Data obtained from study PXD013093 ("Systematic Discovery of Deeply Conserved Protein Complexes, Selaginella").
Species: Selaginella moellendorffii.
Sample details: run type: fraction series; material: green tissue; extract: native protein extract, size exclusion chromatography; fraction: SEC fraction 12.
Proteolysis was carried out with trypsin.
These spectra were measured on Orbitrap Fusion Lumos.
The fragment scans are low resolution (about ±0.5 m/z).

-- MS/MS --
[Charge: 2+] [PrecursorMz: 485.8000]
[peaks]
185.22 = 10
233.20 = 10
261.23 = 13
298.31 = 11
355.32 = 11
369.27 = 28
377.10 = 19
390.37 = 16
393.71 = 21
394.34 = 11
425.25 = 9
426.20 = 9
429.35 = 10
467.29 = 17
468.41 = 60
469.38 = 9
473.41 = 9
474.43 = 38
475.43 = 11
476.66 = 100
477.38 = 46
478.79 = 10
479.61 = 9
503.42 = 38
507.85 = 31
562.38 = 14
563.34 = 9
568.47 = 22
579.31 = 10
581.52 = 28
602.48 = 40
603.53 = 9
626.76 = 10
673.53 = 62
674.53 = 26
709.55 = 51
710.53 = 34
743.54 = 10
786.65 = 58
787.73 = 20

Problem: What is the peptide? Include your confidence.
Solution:
#1 ALIAVIENK - confident

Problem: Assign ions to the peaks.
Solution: 185.22 -> b2, 261.23 -> y2, 298.31 -> b3, 369.27 -> b4, 390.37 -> y3, 468.41 -> b5, 469.38 -> b5 isotope, 476.66 -> prec-H2O++, 503.42 -> y4, 581.52 -> b6, 602.48 -> y5, 603.53 -> y5 isotope, 673.53 -> y6, 674.53 -> y6 isotope, 786.65 -> y7, 787.73 -> y7 isotope

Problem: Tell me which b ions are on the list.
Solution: b2, b3, b4, b5 and b6.

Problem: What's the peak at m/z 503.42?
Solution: mz=503.42; ion=y4; description=the last 4 residues (IENK), charge 1+

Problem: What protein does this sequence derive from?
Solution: Tripeptidyl-peptidase 2 (SELMODRAFT_74857, D8QMQ5), residues 401 to 409; it is shared, with other genes numbering 1.